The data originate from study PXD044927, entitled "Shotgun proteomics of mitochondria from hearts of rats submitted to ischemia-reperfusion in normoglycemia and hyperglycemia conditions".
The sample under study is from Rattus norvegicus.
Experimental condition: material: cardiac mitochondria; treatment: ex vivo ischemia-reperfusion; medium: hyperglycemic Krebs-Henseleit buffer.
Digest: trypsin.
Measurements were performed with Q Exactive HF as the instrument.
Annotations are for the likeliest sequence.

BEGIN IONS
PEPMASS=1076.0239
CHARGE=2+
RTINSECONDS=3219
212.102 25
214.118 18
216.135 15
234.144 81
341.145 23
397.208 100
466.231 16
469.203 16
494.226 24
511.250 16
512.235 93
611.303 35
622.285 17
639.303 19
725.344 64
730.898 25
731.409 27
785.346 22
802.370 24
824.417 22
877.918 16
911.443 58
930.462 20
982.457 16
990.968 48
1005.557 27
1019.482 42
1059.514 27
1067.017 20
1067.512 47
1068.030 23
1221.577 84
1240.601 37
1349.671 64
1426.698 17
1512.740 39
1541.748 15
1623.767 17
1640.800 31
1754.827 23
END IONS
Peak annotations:
  234.144 y2 +SK
  397.208 y3 +Y
  512.235 y4 +D
  611.303 y5 +V
  725.344 y6 +N
  824.417 y7 +V
  911.443 y8 +S
  1221.577 y10 +FY
  1349.671 y11 +K
  1512.740 y12 +Y
  1640.800 y13 +Q
  990.968 y16 2+ +PNE
  1019.482 y17 2+ +G
  511.250 b5
  639.303 b6 +Q
  802.370 b7 +Y
  930.462 b8 +K
  1240.601 b10 +FY
  1426.698 b12 +SV
  1754.827 b15 +NVD
  877.918 b15 2+
  216.135 y2-H2O
  1623.767 y13-NH3
  982.457 y16-NH3 2+
  494.226 b5-NH3
  622.285 b6-NH3
  785.346 b7-NH3
  1059.514 b9-H2O
  1067.017 precursor-H2O 2+
  1067.512 precursor-NH3 2+
  212.102 int PN
  214.118 int VN
  341.145 int PNE
  469.203 int PNEQ
Shortlist:
#1 LGPNEQYKFYSVNVDYSK (confident)
Cleavages seen: 13 of 17; Order not shown by the fragments: P3-E5, F9-Y10, S17-K18